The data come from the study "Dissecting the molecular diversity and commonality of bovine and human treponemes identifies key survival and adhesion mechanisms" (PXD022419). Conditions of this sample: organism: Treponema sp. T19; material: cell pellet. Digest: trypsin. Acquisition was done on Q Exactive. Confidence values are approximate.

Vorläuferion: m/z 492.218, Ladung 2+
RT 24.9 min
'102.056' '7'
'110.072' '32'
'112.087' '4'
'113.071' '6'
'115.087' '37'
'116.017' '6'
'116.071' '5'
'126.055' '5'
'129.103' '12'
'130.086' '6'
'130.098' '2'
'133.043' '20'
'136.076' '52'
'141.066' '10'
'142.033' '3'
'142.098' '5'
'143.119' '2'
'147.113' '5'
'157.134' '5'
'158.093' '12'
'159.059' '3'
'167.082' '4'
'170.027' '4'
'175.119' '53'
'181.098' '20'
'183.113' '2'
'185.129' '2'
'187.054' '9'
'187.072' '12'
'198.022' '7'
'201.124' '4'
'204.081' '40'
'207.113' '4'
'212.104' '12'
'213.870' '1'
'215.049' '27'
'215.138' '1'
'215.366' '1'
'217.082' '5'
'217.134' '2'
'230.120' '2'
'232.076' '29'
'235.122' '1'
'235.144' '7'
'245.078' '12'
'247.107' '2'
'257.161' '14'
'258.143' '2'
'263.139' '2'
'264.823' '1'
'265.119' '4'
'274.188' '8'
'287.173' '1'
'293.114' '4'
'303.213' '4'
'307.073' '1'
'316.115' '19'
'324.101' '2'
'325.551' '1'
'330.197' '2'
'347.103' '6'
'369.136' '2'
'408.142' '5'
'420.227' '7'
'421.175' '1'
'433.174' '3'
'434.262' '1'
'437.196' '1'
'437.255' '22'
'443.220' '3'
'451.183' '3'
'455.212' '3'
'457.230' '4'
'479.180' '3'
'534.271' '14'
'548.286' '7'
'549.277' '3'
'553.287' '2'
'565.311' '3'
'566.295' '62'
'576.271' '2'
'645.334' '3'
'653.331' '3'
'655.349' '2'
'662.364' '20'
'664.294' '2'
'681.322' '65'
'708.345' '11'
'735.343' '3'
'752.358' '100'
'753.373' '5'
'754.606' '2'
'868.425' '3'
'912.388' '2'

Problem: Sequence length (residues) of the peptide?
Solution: 8 residues.

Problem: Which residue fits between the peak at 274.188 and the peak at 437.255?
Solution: Here the gap is 163.067, a match for tyrosine (Y) with its residue mass of 163.063.

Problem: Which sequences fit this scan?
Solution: AC(+57.02)ADEYVR
P(correct): 0.99

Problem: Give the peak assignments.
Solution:
ion	m/z
Imm-E	102.06
Imm-R-NH3	112.09
Imm-C(cam)	133.04
Imm-Y	136.08
y1-NH3	158.09
y1	175.12
int. AD	187.07
a2	204.08
int. DE-CO	217.08
b2	232.08
int. YV-CO	235.14
int. DE	245.08
y2-NH3	257.16
int. YV	263.14
int. EY-CO	265.12
y2	274.19
int. EY	293.11
int. ADE	316.12
int. C(+57.02)AD	347.10
int. DEY	408.14
y3-NH3	420.23
y3	437.26
int. ADEY	479.18
y4-H2O	548.29
y4	566.30
y5-NH3	664.29
y5	681.32
y6	752.36
y7	912.39

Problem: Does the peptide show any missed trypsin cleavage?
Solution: None were missed.

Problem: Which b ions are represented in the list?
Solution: b2.

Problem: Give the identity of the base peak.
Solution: The peak at m/z 752.358 is y6: the last 6 residues (ADEYVR), charge 1+.

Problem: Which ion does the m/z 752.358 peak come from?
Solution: The ion observed at m/z 752.358 is y6. It represents the last 6 residues (ADEYVR), charge 1+.